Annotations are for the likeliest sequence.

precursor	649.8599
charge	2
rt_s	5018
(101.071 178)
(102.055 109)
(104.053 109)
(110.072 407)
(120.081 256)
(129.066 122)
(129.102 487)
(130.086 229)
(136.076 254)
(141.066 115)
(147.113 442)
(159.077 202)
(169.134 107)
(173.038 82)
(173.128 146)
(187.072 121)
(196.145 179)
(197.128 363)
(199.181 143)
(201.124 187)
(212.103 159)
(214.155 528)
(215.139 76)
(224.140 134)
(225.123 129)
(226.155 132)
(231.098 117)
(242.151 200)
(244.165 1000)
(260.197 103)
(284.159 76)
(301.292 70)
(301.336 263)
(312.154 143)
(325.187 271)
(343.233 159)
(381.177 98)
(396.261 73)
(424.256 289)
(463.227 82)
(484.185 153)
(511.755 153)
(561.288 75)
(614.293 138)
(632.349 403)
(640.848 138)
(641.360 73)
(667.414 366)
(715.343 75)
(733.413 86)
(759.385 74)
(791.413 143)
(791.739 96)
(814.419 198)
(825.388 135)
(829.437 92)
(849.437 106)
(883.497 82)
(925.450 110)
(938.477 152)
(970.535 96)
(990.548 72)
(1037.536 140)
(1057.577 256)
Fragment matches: y1 (147.113); y2 (244.165); y3 (343.233); y6 (667.414); y8 (883.497); y9 (970.535); y10 (1057.577); b2 (242.151); y1-H2O (129.102); y1-NH3 (130.086); y2-H2O (226.155); b2-H2O (224.140); b2-NH3 (225.123); b3-NH3 (312.154); b6-H2O (614.293); b8-H2O (825.388); b9-H2O (938.477); b10-H2O (1037.536); a1 (101.071); a2 (214.155); prec-H2O^2 (640.848); internal LPN (325.187); internal PNIV (424.256)
Likeliest peptide: QLSSCLPNIVPK
Est. probability: 0.99
PTMs: none | Precursor mass error: -0.9 ppm | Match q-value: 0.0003

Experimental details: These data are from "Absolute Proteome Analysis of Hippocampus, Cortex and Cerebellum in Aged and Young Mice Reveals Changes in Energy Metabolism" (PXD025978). Sample species: Mus musculus. Brain regions lysed in SDS; MED FASP digestion with LysC then trypsin without cysteine alkylation; LC-MS/MS on Q Exactive HF; MaxQuant analysis with total protein approach quantification. Experimental condition: strain: C57BL/10J; extract: SDS lysate, MED FASP LysC and trypsin digest. Peptides were generated by digestion with trypsin. Measured on Q Exactive HF (HCD).